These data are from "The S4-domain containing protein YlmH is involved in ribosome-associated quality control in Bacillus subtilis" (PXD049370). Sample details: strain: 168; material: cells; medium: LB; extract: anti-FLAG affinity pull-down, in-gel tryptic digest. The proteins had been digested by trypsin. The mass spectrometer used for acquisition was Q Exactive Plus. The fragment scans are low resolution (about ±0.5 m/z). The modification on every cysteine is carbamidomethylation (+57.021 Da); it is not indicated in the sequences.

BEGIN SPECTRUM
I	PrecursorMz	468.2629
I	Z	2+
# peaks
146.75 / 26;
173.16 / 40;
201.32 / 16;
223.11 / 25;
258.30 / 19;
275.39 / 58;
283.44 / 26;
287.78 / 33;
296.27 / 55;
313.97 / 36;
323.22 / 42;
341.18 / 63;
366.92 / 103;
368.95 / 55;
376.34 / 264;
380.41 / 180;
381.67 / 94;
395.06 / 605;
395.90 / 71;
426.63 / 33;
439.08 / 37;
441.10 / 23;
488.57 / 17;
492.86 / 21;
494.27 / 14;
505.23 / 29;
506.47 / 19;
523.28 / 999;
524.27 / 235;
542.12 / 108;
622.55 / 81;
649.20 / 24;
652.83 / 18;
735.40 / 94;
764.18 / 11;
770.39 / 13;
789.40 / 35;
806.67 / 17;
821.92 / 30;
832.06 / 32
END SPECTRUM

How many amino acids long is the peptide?
Its length is 8 residues.

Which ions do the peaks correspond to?
275.39 -> y_2 +QK | 376.34 -> y_3 +T | 523.28 -> y_4 +F | 622.55 -> y_5 +V | 735.40 -> y_6 +L | 313.97 -> b_3 +EAL | 505.23 -> y_4-H2O | 296.27 -> b_3-H2O | 542.12 -> b_5-H2O | 173.16 -> a_2 | 395.06 -> y_7-H2O++ or b_4-H2O | 524.27 -> y_4 isotope

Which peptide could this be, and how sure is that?
EALVFTQK, probability 99%

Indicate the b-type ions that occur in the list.
b3.

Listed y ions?
y2, y3, y4, y5 and y6.

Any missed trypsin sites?
Missed sites: 0.

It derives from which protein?
DNA-binding transcriptional repressor ScoC (hpr, P11065), residues 12 to 19.